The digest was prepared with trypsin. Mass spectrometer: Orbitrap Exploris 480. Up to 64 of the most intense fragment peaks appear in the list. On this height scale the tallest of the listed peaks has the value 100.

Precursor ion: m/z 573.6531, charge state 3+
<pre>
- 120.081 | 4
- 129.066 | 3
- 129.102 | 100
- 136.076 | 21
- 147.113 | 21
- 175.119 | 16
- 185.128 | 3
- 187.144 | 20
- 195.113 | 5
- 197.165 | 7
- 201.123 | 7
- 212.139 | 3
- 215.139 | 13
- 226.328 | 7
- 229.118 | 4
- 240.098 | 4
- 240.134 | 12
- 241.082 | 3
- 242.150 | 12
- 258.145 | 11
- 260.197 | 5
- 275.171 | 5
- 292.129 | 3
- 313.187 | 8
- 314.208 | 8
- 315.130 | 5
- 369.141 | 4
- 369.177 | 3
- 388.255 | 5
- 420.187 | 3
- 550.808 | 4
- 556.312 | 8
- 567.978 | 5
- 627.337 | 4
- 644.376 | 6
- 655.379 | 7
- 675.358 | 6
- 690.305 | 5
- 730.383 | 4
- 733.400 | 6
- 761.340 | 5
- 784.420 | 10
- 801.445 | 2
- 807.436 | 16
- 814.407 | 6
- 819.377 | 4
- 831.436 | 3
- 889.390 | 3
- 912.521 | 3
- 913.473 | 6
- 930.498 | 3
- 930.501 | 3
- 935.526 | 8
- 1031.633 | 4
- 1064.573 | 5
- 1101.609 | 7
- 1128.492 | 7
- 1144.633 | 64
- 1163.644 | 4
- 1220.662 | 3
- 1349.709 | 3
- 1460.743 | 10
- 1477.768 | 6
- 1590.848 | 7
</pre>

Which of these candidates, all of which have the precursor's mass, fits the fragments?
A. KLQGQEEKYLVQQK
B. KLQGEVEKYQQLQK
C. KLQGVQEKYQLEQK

The peptide is KLQGEVEKYQQLQK (B).

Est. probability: 0.99
Peak identities: 129.102 (y1-H2O), 136.076 (imm Y), 147.113 (y1), 258.145 (y2-NH3), 275.171 (y2), 315.130 (internal-QGE), 388.255 (y3), 420.187 (internal-YQQ), 556.312 (b5), 567.978 (precursor-NH3 3+), 644.376 (y5), 655.379 (b6), 675.358 (y11 2+), 730.383 (y12-H2O 2+), 784.420 (b7), 807.436 (y6), 912.521 (b8), 935.526 (y7), 1064.573 (y8), 1163.644 (y9), 1349.709 (y11), 1460.743 (y12-NH3), 1477.768 (y12), 1590.848 (y13)